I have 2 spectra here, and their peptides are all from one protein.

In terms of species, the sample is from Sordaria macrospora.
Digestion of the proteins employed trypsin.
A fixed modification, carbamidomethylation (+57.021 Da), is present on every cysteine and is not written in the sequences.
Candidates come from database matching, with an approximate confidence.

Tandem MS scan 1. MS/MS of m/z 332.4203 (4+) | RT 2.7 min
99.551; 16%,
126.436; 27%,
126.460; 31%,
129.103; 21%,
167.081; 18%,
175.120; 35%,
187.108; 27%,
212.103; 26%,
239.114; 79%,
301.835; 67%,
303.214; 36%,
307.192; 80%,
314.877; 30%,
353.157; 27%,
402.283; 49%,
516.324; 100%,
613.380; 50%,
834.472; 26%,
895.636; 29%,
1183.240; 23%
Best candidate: THNM[+15.9949]DVPNVKR
Match confidence: 0.99
Peak labels:
99.551; 16% [?],
126.436; 27% [?],
126.460; 31% [?],
129.103; 21% [?],
167.081; 18% [?],
175.120; 35% [y1],
187.108; 27% [?],
212.103; 26% [internal PN],
239.114; 79% [b2],
301.835; 67% [?],
303.214; 36% [y2],
307.192; 80% [y5++],
314.877; 30% [?],
353.157; 27% [b3],
402.283; 49% [y3],
516.324; 100% [y4],
613.380; 50% [y5],
834.472; 26% [?],
895.636; 29% [?],
1183.240; 23% [?]

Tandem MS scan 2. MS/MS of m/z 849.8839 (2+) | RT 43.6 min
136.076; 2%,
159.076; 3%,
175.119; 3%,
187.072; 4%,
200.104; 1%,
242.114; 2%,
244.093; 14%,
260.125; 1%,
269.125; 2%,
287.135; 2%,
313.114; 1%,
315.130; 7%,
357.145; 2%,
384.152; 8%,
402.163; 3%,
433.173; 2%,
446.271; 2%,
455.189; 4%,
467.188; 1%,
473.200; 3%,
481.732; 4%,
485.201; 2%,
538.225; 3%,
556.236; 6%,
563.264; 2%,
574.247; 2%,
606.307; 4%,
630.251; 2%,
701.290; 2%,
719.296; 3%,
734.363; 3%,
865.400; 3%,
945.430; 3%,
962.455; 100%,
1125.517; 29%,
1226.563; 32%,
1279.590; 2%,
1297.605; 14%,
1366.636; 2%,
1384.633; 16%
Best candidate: DAGASATYPMQCSALR
Match confidence: 0.99
Peak labels:
136.076; 2% [Imm-Y],
159.076; 3% [a2],
175.119; 3% [y1],
187.072; 4% [b2],
200.104; 1% [internal AGA],
242.114; 2% [internal SAT-H2O],
244.093; 14% [b3],
260.125; 1% [internal SAT],
269.125; 2% [?],
287.135; 2% [a4],
313.114; 1% [?],
315.130; 7% [b4],
357.145; 2% [?],
384.152; 8% [b5-H2O],
402.163; 3% [b5],
433.173; 2% [?],
446.271; 2% [y4],
455.189; 4% [b6-H2O],
467.188; 1% [?],
473.200; 3% [b6],
481.732; 4% [y8++],
485.201; 2% [?],
538.225; 3% [?],
556.236; 6% [b7-H2O],
563.264; 2% [y9++],
574.247; 2% [b7],
606.307; 4% [y5],
630.251; 2% [?],
701.290; 2% [?],
719.296; 3% [b8-H2O],
734.363; 3% [y6],
865.400; 3% [y7],
945.430; 3% [y8-NH3],
962.455; 100% [y8],
1125.517; 29% [y9],
1226.563; 32% [y10],
1279.590; 2% [y11-H2O],
1297.605; 14% [y11],
1366.636; 2% [y12-H2O],
1384.633; 16% [y12]

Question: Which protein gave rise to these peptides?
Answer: Eukaryotic translation initiation factor 5A (SMACR_01714, A0A8S9A1U8).

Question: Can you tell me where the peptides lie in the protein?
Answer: DAGASATYPMQCSALR (18-33), THNMDVPNVKR (83-93).

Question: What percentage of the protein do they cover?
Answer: 17% of the sequence (27 out of 163 residues).